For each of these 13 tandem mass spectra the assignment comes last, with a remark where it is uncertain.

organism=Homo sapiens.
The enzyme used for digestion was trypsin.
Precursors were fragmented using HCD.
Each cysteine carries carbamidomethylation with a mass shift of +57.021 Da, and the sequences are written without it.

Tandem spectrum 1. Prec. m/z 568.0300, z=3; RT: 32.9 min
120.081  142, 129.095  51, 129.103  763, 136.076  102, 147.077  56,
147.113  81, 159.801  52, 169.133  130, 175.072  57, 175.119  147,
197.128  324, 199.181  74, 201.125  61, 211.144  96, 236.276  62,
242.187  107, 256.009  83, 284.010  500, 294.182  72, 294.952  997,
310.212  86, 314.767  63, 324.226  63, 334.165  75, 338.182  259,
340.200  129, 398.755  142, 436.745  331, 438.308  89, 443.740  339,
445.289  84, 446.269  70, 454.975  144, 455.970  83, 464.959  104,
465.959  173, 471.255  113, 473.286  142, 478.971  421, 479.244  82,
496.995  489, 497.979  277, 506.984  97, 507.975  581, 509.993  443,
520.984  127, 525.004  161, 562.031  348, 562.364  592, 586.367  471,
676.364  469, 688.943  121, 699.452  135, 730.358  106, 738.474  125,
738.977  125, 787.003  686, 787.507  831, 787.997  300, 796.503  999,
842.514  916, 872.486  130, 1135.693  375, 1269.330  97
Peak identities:
175.119: y1
473.286: y4
586.367: y5
699.452: y6
796.503: y7
398.755: y7²⁺
1135.693: y10
688.943: y12²⁺
738.474: y13²⁺
787.003: y14²⁺
525.004: y14³⁺
438.308: b4
211.144: b4-NH3²⁺
562.031: parent-NH3³⁺
310.212: internal PVL
324.226: internal PLI
340.200: internal KPN
562.364: parent-NH3³⁺+i
738.977: y13²⁺+i
787.507: y14²⁺+i
Proposed sequence: KPVLKPNKPLILANR isolated at M+1 (90%)

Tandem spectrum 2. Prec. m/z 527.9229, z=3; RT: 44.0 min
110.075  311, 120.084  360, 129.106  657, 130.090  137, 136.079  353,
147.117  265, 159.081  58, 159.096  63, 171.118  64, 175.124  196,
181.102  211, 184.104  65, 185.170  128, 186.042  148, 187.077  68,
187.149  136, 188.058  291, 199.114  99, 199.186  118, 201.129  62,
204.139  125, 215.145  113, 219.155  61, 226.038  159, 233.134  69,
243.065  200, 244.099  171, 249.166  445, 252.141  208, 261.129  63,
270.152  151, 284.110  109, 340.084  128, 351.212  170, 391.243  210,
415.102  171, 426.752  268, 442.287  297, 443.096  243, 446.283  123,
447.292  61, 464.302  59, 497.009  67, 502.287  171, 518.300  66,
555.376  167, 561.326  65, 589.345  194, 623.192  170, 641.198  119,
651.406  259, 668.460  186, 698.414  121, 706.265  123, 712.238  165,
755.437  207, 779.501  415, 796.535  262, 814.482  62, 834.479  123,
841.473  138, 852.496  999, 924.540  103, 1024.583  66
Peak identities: no assignments
Proposed sequence: WNCPTAPGPHLFGK (60%)

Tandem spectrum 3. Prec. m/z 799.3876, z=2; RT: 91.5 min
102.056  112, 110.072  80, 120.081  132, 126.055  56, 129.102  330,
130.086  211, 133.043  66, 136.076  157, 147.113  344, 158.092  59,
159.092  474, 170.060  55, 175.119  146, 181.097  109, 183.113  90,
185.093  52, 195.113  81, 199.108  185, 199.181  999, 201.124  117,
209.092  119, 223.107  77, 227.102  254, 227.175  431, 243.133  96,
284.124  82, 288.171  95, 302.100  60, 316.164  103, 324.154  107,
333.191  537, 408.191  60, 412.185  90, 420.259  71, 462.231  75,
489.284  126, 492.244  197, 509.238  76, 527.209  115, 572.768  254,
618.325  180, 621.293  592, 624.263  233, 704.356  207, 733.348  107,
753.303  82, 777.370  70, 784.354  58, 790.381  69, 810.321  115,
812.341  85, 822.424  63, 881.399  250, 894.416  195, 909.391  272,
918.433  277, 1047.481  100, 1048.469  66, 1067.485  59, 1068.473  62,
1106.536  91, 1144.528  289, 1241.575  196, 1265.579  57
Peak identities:
147.113: y1
333.191: y2
489.284: y4
618.325: y5
733.348: y6
918.433: y8
1047.481: y9
1144.528: y10
572.768: y10²⁺
1241.575: y11
621.293: y11²⁺
227.175: b2
129.102: y1-H2O
130.086: y1-NH3
316.164: y2-NH3
199.181: a2
790.381: parent-NH3²⁺
195.113: internal PP
199.108: internal EP-CO
209.092: internal EP-H2O
227.102: internal EP
243.133: internal LE
284.124: internal PEG
302.100: internal DEG
324.154: internal EPP
412.185: internal PEGQ
509.238: internal PPEGQ
527.209: internal PEGQD
624.263: internal PPEGQD
102.056: Imm-E
159.092: Imm-W
Proposed sequence: ILEPPEGQDEGVWK isolated at M+1 (90%)

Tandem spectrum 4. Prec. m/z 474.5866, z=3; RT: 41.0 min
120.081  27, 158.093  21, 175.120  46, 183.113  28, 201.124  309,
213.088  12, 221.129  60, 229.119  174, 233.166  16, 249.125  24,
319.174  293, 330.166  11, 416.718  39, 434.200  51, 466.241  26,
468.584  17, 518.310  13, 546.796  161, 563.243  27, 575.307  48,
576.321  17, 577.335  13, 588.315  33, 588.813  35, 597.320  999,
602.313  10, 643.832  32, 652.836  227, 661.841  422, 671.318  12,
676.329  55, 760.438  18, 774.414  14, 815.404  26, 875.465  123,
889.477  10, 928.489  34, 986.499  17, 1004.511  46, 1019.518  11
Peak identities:
175.120: y1
546.796: y8²⁺
597.320: y9²⁺
661.841: y10²⁺
229.119: b2
330.166: b3
158.093: y1-NH3
815.404: y6-NH3
928.489: y7-NH3
588.315: y9-H2O²⁺
588.813: y9-NH3²⁺
652.836: y10-H2O²⁺
201.124: a2
468.584: parent-H2O³⁺
221.129: internal TF-CO
249.125: internal TF
120.081: Imm-F
Proposed sequence: VETFLRIVQ(+0.98)CR (80%)

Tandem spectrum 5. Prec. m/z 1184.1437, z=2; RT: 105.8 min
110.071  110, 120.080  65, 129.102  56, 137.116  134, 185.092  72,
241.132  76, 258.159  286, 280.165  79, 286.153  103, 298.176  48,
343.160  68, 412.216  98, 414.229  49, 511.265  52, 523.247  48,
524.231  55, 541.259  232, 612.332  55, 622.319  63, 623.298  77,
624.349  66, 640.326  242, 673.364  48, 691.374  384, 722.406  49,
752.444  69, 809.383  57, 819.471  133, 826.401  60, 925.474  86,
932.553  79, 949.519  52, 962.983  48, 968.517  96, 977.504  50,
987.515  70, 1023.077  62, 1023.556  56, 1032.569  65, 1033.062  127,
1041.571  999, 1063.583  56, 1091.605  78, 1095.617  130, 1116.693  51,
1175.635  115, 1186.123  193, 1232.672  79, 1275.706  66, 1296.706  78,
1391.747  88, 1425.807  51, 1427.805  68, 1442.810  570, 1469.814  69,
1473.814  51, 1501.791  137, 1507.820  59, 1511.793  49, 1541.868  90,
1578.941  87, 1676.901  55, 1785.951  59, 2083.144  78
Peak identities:
691.374: y6
819.471: y7
932.553: y8
1095.617: y9
1232.672: y10
1442.810: y12
1541.868: y13
949.519: y16²⁺
1041.571: y18²⁺
286.153: b2
826.401: b7
925.474: b8
1676.901: b14
129.102: y1-H2O
673.364: y6-H2O
1425.807: y12-NH3
1032.569: y18-H2O²⁺
1033.062: y18-NH3²⁺
809.383: b7-NH3
258.159: a2
1175.635: parent-NH3²⁺
185.092: internal PS
280.165: internal PSL-H2O
298.176: internal PSL
343.160: internal NEV
412.216: internal PSLN
511.265: internal PLHY
541.259: internal PSLNE
624.349: internal PLHYL
640.326: internal PSLNEV
752.444: internal PLHYLK
110.071: Imm-H
120.080: Imm-F
Proposed sequence: WVPSLNEVPLHYLKPNSFVK (90%)

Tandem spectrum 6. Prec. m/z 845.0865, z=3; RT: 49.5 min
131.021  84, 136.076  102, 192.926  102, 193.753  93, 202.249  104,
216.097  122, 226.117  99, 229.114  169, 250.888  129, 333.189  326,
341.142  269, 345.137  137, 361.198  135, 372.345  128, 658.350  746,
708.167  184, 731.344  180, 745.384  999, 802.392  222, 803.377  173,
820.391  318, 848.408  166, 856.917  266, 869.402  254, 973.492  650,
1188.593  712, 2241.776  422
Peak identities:
333.189: y2
658.350: y5
745.384: y6
973.492: y8
1188.593: y10
856.917: y15²⁺
820.391: b7
848.408: y15-NH3²⁺
802.392: b7-H2O
216.097: internal SQ
226.117: internal QP
341.142: internal PQD
345.137: internal SQE
136.076: Imm-Y
Proposed sequence: LASYWAQPQDALSQEVSPEVWK isolated at M+1 (90%)

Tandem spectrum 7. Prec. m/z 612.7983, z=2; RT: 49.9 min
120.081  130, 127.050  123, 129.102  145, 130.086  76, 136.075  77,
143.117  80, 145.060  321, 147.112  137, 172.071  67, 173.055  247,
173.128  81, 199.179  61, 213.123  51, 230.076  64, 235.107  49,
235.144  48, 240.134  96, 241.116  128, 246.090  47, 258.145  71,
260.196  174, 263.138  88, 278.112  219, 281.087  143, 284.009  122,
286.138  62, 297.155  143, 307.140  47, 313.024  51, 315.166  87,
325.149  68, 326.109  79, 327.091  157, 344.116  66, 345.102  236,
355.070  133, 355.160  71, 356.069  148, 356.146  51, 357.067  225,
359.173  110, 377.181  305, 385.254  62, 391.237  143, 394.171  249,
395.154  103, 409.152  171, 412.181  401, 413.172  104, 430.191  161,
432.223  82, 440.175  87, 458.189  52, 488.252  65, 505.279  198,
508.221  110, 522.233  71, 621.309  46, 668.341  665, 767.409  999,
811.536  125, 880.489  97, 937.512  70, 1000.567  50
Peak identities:
147.112: y1
260.196: y2
391.237: y3
505.279: y4
668.341: y5
767.409: y6
880.489: y7
937.512: y8
173.055: b2
345.102: b4
458.189: b5
129.102: y1-H2O
130.086: y1-NH3
488.252: y4-NH3
327.091: b4-H2O
440.175: b5-H2O
145.060: a2
430.191: a5
230.076: internal GN(+0.98)G
235.144: internal VY-CO
246.090: internal NM
263.138: internal VY
278.112: internal YN
286.138: internal N(+0.98)GI
359.173: internal NML
377.181: internal VYN
409.152: internal YNM
508.221: internal VYNM
522.233: internal YNML
136.075: Imm-Y
Proposed sequence: DGN(+0.98)GIVYNMLK (99%)

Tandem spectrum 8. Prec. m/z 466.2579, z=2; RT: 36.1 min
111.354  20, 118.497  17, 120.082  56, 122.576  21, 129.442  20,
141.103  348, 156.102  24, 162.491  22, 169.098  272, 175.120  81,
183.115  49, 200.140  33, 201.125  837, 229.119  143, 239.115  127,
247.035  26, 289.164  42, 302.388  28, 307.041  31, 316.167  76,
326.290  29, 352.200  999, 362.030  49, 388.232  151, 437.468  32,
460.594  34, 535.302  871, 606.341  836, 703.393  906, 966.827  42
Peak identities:
175.120: y1
289.164: y2
388.232: y3
535.302: y4
606.341: y5
703.393: y6
352.200: y6²⁺
229.119: b2
201.125: a2
141.103: internal PA-CO
169.098: internal PA
316.167: internal PAF
120.082: Imm-F
Proposed sequence: N(+0.98)LPAFVNR (99%)

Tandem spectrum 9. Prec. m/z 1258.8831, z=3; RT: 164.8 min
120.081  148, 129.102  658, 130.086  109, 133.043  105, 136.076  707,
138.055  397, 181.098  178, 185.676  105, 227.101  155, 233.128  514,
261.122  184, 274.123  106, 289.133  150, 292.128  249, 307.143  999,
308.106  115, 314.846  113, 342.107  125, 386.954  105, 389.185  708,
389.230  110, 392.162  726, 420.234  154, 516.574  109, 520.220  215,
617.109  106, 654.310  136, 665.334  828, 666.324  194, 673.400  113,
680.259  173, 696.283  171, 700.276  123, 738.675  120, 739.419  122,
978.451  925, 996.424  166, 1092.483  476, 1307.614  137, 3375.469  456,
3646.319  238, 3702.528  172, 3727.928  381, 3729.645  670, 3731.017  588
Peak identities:
307.143: y2
420.234: y3
665.334: y6
978.451: y9
1092.483: y10
392.162: b3
520.220: b4
680.259: b5
129.102: y1-H2O
130.086: y1-NH3
289.133: y2-H2O
233.128: internal PY-CO
261.122: internal PY
274.123: internal IC
292.128: internal YQ
308.106: internal CF
696.283: internal PYQCF
120.081: Imm-F
133.043: Imm-C(cam)
136.076: Imm-Y
Proposed sequence: MPYQCFIN(+0.98)GQFTDADDGKTYDTINPTDGSTICK (45%); MPYQCFINGQFTDADDGKTYDTIN(+0.98)PTDGSTICK (20%); MPYQCFINGQFTDADDGKTYDTINPTDGSTICK isolated at M+1 (20%)

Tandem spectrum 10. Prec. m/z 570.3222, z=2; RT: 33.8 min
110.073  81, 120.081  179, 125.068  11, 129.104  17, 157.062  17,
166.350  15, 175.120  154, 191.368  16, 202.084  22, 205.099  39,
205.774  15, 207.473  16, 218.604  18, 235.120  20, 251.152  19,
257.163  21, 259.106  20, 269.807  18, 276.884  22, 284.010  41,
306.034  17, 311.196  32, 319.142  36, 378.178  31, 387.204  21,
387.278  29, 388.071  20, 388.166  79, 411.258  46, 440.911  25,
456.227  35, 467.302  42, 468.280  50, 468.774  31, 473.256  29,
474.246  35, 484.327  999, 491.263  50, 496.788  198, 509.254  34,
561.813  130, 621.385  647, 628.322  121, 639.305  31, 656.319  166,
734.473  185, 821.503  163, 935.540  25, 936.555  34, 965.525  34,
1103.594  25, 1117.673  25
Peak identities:
175.120: y1
387.278: y3
484.327: y4
621.385: y5
311.196: y5²⁺
734.473: y6
821.503: y7
411.258: y7²⁺
935.540: y8
468.280: y8²⁺
496.788: y9²⁺
205.099: b2
319.142: b3
656.319: b6
965.525: b9
257.163: y2-NH3
467.302: y4-NH3
388.166: b4-H2O
628.322: a6
561.813: parent-NH3²⁺
202.084: internal NS
235.120: internal HP
251.152: internal LH
259.106: internal GNS
110.073: Imm-H
120.081: Imm-F
Proposed sequence: FGNSLHPIVR (99%)

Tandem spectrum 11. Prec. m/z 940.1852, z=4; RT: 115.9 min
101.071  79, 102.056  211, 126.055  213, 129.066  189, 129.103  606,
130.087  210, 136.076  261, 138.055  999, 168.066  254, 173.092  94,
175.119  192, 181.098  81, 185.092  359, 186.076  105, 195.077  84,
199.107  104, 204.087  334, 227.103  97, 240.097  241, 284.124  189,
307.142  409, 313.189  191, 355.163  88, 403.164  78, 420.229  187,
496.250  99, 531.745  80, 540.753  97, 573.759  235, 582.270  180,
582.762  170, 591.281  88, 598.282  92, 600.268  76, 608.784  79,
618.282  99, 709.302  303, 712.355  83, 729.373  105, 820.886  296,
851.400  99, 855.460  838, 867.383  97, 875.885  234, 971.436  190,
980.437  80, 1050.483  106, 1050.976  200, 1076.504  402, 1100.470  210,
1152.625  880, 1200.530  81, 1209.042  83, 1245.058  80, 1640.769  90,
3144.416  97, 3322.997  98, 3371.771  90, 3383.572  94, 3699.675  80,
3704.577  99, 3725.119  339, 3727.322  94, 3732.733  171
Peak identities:
307.142: y2
420.229: y3
709.302: y5
971.436: y7
1100.470: y8
600.268: y9²⁺
1640.769: y13
820.886: y13²⁺
1050.483: y18²⁺
1209.042: y21²⁺
129.103: y1-H2O
130.087: y1-NH3
1200.530: y21-NH3²⁺
240.097: b2-NH3
496.250: b4-H2O
851.400: b8-NH3
980.437: b9-NH3
540.753: b10-H2O²⁺
591.281: b11-H2O²⁺
1050.976: b21-NH3²⁺
101.071: a1
284.124: internal PEG
313.189: internal PSK
355.163: internal PEGA
403.164: internal CEL
102.056: Imm-E
136.076: Imm-Y
Proposed sequence: QQEKPEGAETTAATTN(+0.98)GSLSDPSKEVEYVCELCK (65%); QQEKPEGAETTAATTNGSLSDPSKEVEYVCELCK isolated at M+1 (25%)

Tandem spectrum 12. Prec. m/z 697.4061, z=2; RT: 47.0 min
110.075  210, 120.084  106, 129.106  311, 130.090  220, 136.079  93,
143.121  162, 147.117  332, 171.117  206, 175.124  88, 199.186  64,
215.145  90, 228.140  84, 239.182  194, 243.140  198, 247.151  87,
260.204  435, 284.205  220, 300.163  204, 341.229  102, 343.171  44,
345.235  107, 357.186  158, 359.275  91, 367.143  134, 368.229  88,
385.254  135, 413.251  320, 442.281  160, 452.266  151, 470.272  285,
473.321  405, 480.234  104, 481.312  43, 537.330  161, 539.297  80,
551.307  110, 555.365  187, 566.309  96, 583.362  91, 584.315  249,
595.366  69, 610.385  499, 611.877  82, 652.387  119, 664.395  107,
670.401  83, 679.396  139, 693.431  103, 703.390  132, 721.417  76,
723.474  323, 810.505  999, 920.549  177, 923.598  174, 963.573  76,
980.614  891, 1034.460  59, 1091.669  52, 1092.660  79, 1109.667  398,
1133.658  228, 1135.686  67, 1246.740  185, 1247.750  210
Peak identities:
963.573: y9-H2O
Proposed sequence: LGIEGLSLHN(+0.98)VLK (50%); LGIEGLSLHNVLK isolated at M+1 (5%); GLPPESTRLPGLR isolated at M+1 (5%)

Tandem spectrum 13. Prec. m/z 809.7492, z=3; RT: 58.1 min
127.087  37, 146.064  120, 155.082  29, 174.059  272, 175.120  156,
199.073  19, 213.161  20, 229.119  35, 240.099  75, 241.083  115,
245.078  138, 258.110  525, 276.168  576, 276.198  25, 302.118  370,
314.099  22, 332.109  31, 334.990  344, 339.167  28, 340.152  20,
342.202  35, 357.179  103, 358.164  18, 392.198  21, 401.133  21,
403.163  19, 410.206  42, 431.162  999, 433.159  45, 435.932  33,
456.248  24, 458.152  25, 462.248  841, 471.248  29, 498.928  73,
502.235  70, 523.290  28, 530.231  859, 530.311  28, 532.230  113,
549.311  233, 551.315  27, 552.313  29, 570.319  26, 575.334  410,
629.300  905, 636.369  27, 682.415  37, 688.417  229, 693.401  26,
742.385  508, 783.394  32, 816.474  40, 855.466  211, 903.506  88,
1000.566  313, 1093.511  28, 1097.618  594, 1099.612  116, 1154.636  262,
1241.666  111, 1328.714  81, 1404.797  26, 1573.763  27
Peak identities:
175.120: y1
276.168: y2
462.248: y3
575.334: y4
688.417: y5
816.474: y6
903.506: y7
1000.566: y8
1097.618: y9
549.311: y9²⁺
1154.636: y10
1241.666: y11
1328.714: y12
174.059: b1
302.118: b2
431.162: b3
530.231: b4
629.300: b5
742.385: b6
855.466: b7
146.064: a1
403.163: a3
502.235: a4
127.087: internal GP-CO
155.082: internal GP
213.161: internal VL
229.119: internal EV
240.099: internal QE-H2O
245.078: internal DE
258.110: internal QE
314.099: internal DES-H2O
332.109: internal DES
339.167: internal SGPP
340.152: internal LDE-H2O
342.202: internal LLD
357.179: internal QEV
358.164: internal LDE
410.206: internal PPSQ
456.248: internal QEVV
471.248: internal LLDE
523.290: internal PPSQL
Proposed sequence: (+42.01)-MQEVVLLDESSGPPSQLLWTR (99%)